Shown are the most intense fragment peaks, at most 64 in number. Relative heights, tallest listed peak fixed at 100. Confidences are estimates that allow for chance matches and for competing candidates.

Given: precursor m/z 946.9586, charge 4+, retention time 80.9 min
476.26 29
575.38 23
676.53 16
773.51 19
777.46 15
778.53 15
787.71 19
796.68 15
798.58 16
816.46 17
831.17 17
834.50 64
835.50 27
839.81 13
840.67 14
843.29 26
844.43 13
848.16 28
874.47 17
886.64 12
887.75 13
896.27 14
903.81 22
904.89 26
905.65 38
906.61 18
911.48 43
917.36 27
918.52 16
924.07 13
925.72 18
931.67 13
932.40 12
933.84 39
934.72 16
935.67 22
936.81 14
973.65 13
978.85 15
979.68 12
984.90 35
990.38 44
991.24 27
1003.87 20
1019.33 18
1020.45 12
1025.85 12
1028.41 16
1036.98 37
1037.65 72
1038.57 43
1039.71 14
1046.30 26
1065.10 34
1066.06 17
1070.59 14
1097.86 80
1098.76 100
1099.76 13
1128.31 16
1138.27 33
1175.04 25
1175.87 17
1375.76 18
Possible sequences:
- AGWNVNMTYPGFDAAVNAVQSGQADALMAGTTVTEAR: good
Chemical formula: C162H250N46O55S2; Mass error: +11.4 ppm; Matched intensity: 37%; Bond coverage: 12 of 36; Measured neutral mass: 3783.805 Da
Fragment ions:
y4: 476.26
y5 +V: 575.38
y6 +T: 676.53
y7 +T: 777.46
y8 +G: 834.50
y9 +A: 905.65
y16++: 796.68
y21++: 1046.30
b7: 773.51
b8 +T: 874.47
b9 +Y: 1037.65
b19++: 990.38
b21++ +QS: 1097.86
y8-H2O: 816.46
b18-H2O++: 931.67
y8 isotope: 835.50
y9 isotope: 906.61
b9 isotope: 1038.57

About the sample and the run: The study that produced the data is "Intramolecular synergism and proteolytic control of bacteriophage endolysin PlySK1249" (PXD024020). The study covers Streptococcus agalactiae FSL S3-026 and Streptococcus dysgalactiae subsp. equisimilis SK1249. The study examines how the multidomain architecture of the Streptococcus dysgalactiae phage endolysin PlySK1249 (amidase, LysM binding and CHAP endopeptidase domains) contributes to lysis and how host cell wall proteases cleave it. LC-MS/MS was used for three purposes: peptidoglycan digests from the full enzyme and truncated constructs, gel bands of proteolysed endolysin, and size-exclusion fractions of a cell wall protein extract, to identify the proteases. The protein sample was treated with trypsin for digestion. Fragment tolerance: 0.5 m/z.